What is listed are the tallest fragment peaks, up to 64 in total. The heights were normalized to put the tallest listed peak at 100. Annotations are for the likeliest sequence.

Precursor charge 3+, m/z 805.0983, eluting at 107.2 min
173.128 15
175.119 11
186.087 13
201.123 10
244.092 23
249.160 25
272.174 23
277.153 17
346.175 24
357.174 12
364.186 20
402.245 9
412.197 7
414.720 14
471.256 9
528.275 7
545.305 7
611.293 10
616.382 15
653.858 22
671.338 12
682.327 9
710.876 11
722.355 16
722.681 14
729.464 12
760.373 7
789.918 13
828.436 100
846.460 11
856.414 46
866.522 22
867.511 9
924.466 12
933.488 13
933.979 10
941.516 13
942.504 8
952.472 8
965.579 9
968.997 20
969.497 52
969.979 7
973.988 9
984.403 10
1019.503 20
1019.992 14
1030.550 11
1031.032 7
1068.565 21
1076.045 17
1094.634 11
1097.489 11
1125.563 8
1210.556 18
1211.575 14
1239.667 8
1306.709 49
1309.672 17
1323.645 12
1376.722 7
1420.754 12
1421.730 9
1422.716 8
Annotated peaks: y_1 +R (175.119), y_4 +GAV (402.245), y_6 +TI (616.382), y_7 +L (729.464), y_8 +H (866.522), y_9 +V (965.579), y_10 +E (1094.634), y_12 +PD (1306.709), y_12^2 (653.858), y_13 +N (1420.754), y_13^2 (710.876), y_15^2 +SA (789.918), y_16^2 +L (846.460), y_18^2 +SS (933.488), y_19^2 +A (968.997), b_2 +LY (277.153), b_3 +S (364.186), b_3-18 (346.175), a_2 (249.160)
Best candidate: LYSIASSLSANPDEVHLTIGAVR
P(correct): 99%
Other contenders: -
Mods: none
Monoisotopic mass: 2412.2649 Da
Intensity explained: 32%
Protein match: Sulfite reductase (Flavoprotein alpha-subunit) (BATR1942_14675, A0ABM5M1E1)
Residues: 393-415
Organism: Bacillus atrophaeus
Measured neutral mass: 2412.273 Da
Order not fixed by the main ion series: L1-Y2, S9-A10, P12-D13, T18-I19, G20-V22

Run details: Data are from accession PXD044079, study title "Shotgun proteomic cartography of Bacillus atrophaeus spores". Origin (species): Bacillus atrophaeus ATCC 9372. The sample: strain: ATCC 9372; material: spores; extract: SDS-PAGE single band, trypsin digest. Protein cleavage by trypsin. MS used: Q Exactive HF.